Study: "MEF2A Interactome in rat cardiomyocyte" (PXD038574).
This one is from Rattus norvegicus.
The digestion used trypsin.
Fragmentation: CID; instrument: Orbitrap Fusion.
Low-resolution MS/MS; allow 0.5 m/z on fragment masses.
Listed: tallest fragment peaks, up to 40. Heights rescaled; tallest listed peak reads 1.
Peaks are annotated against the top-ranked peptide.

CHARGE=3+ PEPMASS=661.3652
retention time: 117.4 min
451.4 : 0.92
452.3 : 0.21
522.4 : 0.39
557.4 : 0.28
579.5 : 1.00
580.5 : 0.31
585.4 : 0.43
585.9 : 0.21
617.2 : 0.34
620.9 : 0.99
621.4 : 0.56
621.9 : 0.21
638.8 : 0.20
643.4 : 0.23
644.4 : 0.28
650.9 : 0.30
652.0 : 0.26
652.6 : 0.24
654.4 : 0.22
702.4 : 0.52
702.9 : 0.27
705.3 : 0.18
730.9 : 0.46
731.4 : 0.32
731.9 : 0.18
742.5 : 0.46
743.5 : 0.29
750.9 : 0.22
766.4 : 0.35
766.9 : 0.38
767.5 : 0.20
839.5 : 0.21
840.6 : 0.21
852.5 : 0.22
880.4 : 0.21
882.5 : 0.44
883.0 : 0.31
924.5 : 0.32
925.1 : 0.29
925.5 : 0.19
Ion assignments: 451.4 is y1, 522.4 is y2, 579.5 is y3, 742.5 is y4, 852.5 is b5, 585.4 is b8^2, 620.9 is b9^2, 702.4 is b10^2, 730.9 is b11^2, 766.4 is b12^2, 452.3 is y1 iso1, 580.5 is y3 iso1
Candidate: [+304.2054]-YSALILGM[+15.9949]AYGAK[+304.2054]
How sure: secure
Not ruled out: none in contention
Mods: an iTRAQ 8-plex tag on the N-terminus, oxidation on M8 and an iTRAQ 8-plex tag on K13
Chemical formula: C77[13C]14H148N20[15N]2O24S
Calculated monoisotopic mass: 1981.1168 Da
Mass error: -21.7 ppm
Intensity explained: 45%
Bond coverage: 6 of 12
Species: Rattus norvegicus
Neutral mass: 1981.074 Da